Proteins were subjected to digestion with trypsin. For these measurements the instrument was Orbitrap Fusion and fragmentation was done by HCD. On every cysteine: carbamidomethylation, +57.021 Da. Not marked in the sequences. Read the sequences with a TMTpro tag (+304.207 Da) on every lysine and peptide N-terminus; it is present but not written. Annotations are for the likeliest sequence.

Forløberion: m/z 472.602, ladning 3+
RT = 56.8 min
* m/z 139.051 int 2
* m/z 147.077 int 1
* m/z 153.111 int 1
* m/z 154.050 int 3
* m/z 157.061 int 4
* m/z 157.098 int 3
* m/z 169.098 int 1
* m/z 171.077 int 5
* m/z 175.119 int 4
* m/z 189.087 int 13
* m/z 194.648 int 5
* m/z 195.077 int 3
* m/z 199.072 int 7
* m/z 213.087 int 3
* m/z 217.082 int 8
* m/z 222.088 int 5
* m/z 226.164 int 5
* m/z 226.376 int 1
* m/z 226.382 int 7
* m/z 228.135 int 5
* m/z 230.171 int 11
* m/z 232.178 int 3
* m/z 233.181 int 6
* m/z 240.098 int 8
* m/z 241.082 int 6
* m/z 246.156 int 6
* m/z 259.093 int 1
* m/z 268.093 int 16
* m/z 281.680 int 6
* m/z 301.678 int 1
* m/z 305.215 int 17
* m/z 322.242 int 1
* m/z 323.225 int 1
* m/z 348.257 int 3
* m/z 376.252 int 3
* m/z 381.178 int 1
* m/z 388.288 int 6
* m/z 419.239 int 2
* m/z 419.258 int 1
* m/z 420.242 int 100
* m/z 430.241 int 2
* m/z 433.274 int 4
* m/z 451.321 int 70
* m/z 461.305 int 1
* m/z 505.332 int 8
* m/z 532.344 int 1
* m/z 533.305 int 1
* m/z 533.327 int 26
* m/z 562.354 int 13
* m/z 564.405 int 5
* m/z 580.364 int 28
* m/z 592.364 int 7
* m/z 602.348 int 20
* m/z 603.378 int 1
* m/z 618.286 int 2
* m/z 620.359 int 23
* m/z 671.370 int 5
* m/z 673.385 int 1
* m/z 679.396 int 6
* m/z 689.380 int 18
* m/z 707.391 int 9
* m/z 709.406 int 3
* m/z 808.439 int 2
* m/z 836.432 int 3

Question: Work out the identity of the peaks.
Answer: y1 +K = 451.321, y1 2+ = 226.164, y2 +E = 580.364, y3 +E = 709.406, b1 +D = 420.242, b2 +L = 533.327, b3 +S = 620.359, b4 +S = 707.391, b5 +E = 836.432, y2-H2O = 562.354, y2-H2O 2+ = 281.680, b3-H2O = 602.348, b4-H2O = 689.380, a2 = 505.332, a3 = 592.364, a4 = 679.396, a5 = 808.439, int. SE-CO = 189.087, int. SE-H2O = 199.072, int. SE = 217.082, int. EE-H2O = 241.082, int. EE = 259.093, intact tag = 305.215

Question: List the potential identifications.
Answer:
#1 DLSSEEK: 0.95